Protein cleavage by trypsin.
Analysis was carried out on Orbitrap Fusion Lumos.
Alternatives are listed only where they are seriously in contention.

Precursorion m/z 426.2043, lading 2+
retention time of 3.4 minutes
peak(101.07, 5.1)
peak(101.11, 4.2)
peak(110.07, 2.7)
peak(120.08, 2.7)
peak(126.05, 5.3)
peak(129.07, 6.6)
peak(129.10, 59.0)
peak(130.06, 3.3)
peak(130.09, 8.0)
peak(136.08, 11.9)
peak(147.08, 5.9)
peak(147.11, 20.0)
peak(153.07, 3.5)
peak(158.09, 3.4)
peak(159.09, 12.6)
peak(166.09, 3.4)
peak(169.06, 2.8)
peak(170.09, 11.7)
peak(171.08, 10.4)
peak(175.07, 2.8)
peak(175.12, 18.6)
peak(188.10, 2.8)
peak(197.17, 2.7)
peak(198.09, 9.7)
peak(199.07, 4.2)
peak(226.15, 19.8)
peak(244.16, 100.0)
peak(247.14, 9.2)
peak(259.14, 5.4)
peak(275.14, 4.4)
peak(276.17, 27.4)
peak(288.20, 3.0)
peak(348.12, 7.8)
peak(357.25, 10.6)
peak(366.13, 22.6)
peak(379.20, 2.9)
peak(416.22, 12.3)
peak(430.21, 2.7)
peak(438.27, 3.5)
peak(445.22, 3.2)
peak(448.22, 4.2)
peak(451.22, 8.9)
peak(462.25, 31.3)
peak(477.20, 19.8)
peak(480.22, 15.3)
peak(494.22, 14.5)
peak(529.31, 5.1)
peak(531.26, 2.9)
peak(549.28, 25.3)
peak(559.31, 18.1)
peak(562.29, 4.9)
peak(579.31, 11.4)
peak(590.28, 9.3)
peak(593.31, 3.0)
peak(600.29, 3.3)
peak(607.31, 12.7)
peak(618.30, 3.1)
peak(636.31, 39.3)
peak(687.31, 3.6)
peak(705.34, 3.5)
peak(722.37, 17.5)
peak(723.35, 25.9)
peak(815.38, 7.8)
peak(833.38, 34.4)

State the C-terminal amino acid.
That is arginine (R).

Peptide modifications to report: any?
Modifications to report: none.

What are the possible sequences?
QSSSWTR, firm, 99%

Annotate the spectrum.
a1: 101.07
y1-NH3: 158.09
imm W: 159.09
y1: 175.12
a2: 188.10
b2-H2O: 198.09
b2-NH3: 199.07
y2-NH3: 259.14
y2: 276.17
y3-NH3: 445.22
y3: 462.25
y4: 549.28
y5-H2O: 618.30
y5: 636.31
y6-H2O: 705.34

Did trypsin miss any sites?
It has none.